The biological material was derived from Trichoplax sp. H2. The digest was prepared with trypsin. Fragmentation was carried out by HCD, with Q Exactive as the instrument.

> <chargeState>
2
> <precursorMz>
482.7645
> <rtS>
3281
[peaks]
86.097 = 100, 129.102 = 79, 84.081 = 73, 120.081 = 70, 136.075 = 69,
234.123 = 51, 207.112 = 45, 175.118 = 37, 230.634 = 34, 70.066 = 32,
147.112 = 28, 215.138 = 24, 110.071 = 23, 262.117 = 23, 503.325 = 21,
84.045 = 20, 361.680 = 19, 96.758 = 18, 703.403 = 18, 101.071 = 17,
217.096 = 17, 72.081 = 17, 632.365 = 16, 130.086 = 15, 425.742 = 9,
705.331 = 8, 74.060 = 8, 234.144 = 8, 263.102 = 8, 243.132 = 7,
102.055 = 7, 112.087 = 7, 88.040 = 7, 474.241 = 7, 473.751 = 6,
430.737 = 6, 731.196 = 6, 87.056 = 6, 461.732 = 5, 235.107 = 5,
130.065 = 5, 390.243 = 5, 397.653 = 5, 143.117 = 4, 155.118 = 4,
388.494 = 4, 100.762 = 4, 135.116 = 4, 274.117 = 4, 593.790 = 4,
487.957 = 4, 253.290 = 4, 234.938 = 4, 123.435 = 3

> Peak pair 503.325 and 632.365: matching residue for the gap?
Between the peaks lies a gap of 129.040, matching glutamate (E), for which the residue mass is 129.043.

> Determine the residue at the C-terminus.
That is arginine (R).

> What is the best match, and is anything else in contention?
NFAELSKR (0.99)

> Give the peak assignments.
L/I immonium = 86.10; K-NH3 immonium = 84.08; F immonium = 120.08; a2 = 234.12; y1 = 175.12; b2 = 262.12; y4 = 503.33; E-H2O immonium = 84.05; y6 = 703.40; y5 = 632.37; y7²⁺ = 425.74; E immonium = 102.06; R-NH3 immonium = 112.09; prec-NH3²⁺ = 474.24; prec-H2O²⁺ = 473.75; a1 = 87.06; y3 = 390.24

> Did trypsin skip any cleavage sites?
1, on the C-terminal side of K7.